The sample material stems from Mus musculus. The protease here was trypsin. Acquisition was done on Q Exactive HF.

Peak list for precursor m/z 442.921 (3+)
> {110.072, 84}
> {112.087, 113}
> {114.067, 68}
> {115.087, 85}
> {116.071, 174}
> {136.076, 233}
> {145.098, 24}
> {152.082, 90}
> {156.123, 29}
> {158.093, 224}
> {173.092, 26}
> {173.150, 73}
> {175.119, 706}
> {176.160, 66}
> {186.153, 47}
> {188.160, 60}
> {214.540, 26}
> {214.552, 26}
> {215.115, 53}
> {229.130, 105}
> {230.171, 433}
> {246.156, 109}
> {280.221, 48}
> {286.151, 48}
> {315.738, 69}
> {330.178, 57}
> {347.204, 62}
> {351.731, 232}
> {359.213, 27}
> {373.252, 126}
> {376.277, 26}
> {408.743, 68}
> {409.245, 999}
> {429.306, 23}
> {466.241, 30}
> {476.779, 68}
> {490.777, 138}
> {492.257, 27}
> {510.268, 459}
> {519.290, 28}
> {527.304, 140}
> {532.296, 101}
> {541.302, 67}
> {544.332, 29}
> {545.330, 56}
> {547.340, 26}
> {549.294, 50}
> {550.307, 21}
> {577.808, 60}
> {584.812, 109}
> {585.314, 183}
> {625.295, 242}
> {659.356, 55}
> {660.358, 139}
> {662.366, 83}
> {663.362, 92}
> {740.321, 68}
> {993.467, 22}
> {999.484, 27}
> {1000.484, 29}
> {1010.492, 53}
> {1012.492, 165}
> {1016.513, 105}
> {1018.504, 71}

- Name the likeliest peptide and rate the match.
  - [TMT6plex]-K[TMT6plex]DDYTAR (99%)

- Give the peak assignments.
  409.245 is b3^2+, 175.119 is y1, 510.268 is y4, 230.171 is tag ion, 625.295 is y5, 136.076 is imm. Y, 351.731 is b2^2+, 158.093 is y1-17, 490.777 is b4^2+, 112.087 is imm. R-17, 246.156 is y2, 229.130 is y2-17, 532.296 is b5-18^2+, 740.321 is y6, 541.302 is b5^2+, 347.204 is y3, 330.178 is y3-17, 492.257 is y4-18, 173.092 is internal-TA, 145.098 is internal-TA-28

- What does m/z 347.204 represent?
  For m/z 347.204, the assignment is y3: the last 3 residues (TAR), charge 1+.

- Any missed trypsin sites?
  Cleavage did not occur after K1; the total is 1.